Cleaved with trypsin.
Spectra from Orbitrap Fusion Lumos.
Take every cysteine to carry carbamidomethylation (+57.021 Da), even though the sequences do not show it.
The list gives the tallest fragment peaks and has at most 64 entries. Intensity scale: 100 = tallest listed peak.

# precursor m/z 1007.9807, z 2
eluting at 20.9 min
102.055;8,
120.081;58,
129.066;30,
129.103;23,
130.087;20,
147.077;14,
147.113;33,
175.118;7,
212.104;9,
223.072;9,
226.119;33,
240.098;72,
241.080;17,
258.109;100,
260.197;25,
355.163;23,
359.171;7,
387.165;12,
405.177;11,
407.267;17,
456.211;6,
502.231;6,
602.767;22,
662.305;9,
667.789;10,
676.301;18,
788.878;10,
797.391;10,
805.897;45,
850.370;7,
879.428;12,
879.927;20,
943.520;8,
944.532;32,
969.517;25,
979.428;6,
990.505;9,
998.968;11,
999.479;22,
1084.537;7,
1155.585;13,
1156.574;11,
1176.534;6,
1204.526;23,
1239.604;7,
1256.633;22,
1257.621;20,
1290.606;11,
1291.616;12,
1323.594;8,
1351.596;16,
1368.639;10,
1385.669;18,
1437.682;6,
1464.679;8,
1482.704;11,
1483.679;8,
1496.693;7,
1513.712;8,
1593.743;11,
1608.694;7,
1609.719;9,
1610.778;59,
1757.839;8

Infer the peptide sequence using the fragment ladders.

The precursor appears at m/z 1007.9807 with charge 2+; its neutral mass is 2013.947 Da.

Reading from the C-terminal end, the y series starts at water plus a proton (19.018):
y1 147.113: +128.095 = K
y2 260.197: +113.084 = L/I
y3 407.267: +147.070 = F
y? 969.517: +562.250 = residues left unassigned
y? 1084.537: +115.020 = D
y? 1155.585: +71.048 = A
y? 1256.633: +101.048 = T
y? 1385.669: +129.036 = E
y? 1513.712: +128.043 = Q
y? 1610.778: +97.066 = P
y? 1757.839: +147.061 = F
From the final y ion to the full peptide (MH+): 257.12 = tentatively A + W, or E + Q, order unknown

Starting from a proton (1.007), the b series reads from the N-terminus:
b2 258.109: +257.102 = tentatively A + W, or C(+57.02) + P, or E + Q, order unknown
b3 405.177: +147.068 = F
b4 502.231: +97.054 = P
b? 1608.694: +1106.463 = residues left unassigned
From the end of the b ladder to the whole peptide (MH+, less water): 388.25 = residues left unassigned

Together the steps give [257.102]FPQETAD[562.250]FLK, with each open stretch written as its mass. L = Leu or Ile.

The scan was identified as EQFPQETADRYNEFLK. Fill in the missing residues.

EQ weighs 257.101, for the gap of 257.102.
RYNE weighs 562.250, for the gap of 562.250.
Calculated mass 2013.943 Da; observed 2013.947 Da.

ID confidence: 0.99
Peak labels: 147.11 y(1), 260.20 y(2), 407.27 y(3), 969.52 y(7), 1084.54 y(8), 1155.59 y(9), 1256.63 y(10), 1385.67 y(11), 1513.71 y(12), 1610.78 y(13), 805.90 y(13)^2+, 1757.84 y(14), 879.43 y(14)^2+, 258.11 b(2), 405.18 b(3), 502.23 b(4), 1608.69 b(13), 129.10 y(1)-H2O, 130.09 y(1)-NH3, 1239.60 y(10)-NH3, 1368.64 y(11)-NH3, 1496.69 y(12)-NH3, 1593.74 y(13)-NH3, 797.39 y(13)-NH3^2+, 240.10 b(2)-H2O, 241.08 b(2)-NH3, 387.17 b(3)-H2O, 102.06 a(1), 998.97 parent-H2O^2+, 999.48 parent-NH3^2+, 226.12 internal PQ, 355.16 internal PQE, 456.21 internal PQET, 120.08 F immonium, 879.93 y(14)^2+ M+1